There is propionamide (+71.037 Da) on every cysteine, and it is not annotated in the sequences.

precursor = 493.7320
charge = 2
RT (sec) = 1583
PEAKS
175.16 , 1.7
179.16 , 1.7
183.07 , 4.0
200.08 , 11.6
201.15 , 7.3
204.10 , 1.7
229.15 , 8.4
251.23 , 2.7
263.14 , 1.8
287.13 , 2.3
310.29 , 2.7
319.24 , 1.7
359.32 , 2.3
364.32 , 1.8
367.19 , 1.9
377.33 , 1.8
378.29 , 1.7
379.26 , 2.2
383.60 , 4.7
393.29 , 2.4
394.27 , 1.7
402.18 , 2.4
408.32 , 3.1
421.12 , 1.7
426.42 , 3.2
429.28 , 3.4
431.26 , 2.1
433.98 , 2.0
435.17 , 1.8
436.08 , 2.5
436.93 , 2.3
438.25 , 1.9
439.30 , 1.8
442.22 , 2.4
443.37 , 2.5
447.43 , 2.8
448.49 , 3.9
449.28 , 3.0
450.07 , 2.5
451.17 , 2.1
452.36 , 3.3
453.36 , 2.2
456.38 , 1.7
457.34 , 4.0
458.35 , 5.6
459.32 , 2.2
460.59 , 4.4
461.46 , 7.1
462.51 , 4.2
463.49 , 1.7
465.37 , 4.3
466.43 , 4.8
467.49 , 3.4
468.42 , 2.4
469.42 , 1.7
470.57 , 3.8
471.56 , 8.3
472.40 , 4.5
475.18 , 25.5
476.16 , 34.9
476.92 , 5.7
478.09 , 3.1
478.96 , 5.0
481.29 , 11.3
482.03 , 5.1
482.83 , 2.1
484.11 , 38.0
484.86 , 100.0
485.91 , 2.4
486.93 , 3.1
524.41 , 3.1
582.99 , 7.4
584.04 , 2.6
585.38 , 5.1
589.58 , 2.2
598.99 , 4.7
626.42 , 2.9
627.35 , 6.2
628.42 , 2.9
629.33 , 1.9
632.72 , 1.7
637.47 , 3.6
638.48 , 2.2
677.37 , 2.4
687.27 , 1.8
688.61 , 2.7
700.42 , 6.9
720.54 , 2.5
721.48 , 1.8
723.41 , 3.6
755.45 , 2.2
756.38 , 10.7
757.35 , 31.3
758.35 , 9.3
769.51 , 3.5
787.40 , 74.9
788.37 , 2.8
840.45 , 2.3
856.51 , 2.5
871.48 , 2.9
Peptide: AQSDFQYK [very strong, 99%]
Precursor mass error: -1.1 ppm
Intensity explained: 34%
Backbone bonds with an ion: 5 of 7
From protein: Trehalose-6-phosphate hydrolase (treA, Q184S7)
Protein positions: 306-313
Precursor neutral mass: 985.449 Da
Peak annotations:
- b_2-17, 183.07
- b_2, 200.08
- b_3, 287.13
- y_2, 310.29
- b_4, 402.18
- p-18^2+, 484.86
- y_4, 585.38
- b_6, 677.37
- y_5, 700.42
- y_6, 787.40
- y_6 isotope, 788.37
- b_7, 840.45

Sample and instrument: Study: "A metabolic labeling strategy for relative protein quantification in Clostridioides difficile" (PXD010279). Source organism: Clostridioides difficile 630. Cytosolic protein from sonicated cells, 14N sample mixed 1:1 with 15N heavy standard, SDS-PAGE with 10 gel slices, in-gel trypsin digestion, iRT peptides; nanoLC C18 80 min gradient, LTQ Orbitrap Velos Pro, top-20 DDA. The sample: strain: 630Δerm; material: cells; extract: cytosolic protein fraction; medium: brain heart infusion (BHI) complex medium; time: late exponential phase; internal standard: 15N-labelled cells grown on 15N-CDCM. The protein sample was treated with trypsin for digestion. Acquisition: CID on LTQ Orbitrap Velos. Fragments were measured at unit resolution, so match them within 0.5 m/z.